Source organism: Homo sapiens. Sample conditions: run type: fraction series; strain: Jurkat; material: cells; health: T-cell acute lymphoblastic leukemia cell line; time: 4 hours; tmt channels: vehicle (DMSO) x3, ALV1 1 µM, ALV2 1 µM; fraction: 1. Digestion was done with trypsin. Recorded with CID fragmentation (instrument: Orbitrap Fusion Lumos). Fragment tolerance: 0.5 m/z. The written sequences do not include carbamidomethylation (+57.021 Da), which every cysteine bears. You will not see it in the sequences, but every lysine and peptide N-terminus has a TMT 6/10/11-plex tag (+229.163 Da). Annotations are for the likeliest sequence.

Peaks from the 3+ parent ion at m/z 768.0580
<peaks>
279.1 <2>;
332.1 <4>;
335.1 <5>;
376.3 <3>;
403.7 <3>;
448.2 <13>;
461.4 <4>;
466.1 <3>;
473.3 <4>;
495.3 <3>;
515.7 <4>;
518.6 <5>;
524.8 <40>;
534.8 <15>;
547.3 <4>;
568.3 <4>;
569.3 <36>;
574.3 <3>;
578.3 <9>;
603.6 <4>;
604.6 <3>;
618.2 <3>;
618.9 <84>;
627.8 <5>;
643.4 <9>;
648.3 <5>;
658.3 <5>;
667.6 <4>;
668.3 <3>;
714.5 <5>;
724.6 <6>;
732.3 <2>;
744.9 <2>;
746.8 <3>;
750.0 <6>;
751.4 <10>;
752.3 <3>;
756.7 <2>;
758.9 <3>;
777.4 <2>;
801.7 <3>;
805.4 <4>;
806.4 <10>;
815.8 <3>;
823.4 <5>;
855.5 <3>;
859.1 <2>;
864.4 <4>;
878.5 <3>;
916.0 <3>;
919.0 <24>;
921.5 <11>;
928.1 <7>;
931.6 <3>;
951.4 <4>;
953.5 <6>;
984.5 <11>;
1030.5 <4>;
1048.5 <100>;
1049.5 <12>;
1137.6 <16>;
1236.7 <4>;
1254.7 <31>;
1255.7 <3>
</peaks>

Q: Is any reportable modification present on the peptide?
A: No, none to report.

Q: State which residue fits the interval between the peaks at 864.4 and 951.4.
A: Subtraction gives 87.0, which matches the residue mass of serine (S) (87.0).

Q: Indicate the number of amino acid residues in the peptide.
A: Residues: 19.

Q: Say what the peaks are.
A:
| m/z | ion |
|---|---|
| 335.1 | y2 |
| 448.2 | y3 |
| 524.8 | y9^2 |
| 534.8 | b8^2 |
| 547.3 | y4 |
| 569.3 | b9-H2O^2 |
| 574.3 | y10^2 |
| 578.3 | b9^2 |
| 618.9 | b10-H2O^2 |
| 627.8 | b10^2 |
| 643.4 | b5 |
| 648.3 | y5 |
| 777.4 | y6 |
| 806.4 | b6 |
| 864.4 | y7 |
| 919.0 | b16-H2O^2 |
| 921.5 | b7 |
| 928.1 | b16^2 |
| 951.4 | y8 |
| 984.5 | b17^2 |
| 1030.5 | y9-H2O |
| 1048.5 | y9 |
| 1049.5 | y9 M+1 |
| 1137.6 | b9-H2O |
| 1236.7 | b10-H2O |
| 1254.7 | b10 |
| 1255.7 | b10 M+1 |

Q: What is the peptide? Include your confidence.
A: ASAALYDFSVPSSETVICR - very strong, 99%

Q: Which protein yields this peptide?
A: Krueppel-like factor 10 (KLF10, Q13118), residues 224 to 242.